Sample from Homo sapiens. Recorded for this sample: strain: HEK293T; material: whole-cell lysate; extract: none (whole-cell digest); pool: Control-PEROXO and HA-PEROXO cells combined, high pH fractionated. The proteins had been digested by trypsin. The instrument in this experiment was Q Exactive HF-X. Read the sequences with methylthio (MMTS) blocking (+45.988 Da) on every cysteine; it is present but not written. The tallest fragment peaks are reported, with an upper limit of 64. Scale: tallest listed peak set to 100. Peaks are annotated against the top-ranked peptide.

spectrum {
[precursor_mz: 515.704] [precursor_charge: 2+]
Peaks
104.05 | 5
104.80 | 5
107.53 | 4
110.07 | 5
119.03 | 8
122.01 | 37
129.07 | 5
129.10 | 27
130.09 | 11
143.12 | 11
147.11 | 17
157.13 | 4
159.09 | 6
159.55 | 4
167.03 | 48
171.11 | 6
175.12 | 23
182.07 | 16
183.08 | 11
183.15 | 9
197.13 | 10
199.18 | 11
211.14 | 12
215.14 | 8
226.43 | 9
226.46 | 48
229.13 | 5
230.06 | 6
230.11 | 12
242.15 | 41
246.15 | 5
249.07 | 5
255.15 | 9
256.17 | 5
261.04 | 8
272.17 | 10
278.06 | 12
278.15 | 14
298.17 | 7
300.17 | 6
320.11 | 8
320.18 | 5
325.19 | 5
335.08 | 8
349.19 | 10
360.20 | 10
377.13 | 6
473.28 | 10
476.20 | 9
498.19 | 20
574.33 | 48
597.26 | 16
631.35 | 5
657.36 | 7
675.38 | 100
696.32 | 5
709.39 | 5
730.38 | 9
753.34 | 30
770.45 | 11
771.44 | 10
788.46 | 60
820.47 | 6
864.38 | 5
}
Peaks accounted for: 104.05 (M immonium), 122.01 (a1), 129.10 (y1-H2O), 130.09 (y1-NH3), 147.11 (y1), 256.17 (internal GVV), 261.04 (b2-NH3), 278.06 (b2), 278.15 (y2), 320.11 (internal VCA), 335.08 (b3), 349.19 (y3), 498.19 (y4), 597.26 (y5), 696.32 (y6), 753.34 (y7), 864.38 (y8-NH3)
Match: CQGVVCAMK (prob. 99%)
Modified residues: only the fixed ones | Elemental formula: C39H71N11O11S5 | Cleavages seen: 7 of 8 | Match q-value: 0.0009 | Protein match: Cold shock domain-containing protein E1 (CSDE1, O75534) | Organism: Homo sapiens | Neutral mass: 1029.393 Da | Order not shown by the fragments: C1-Q2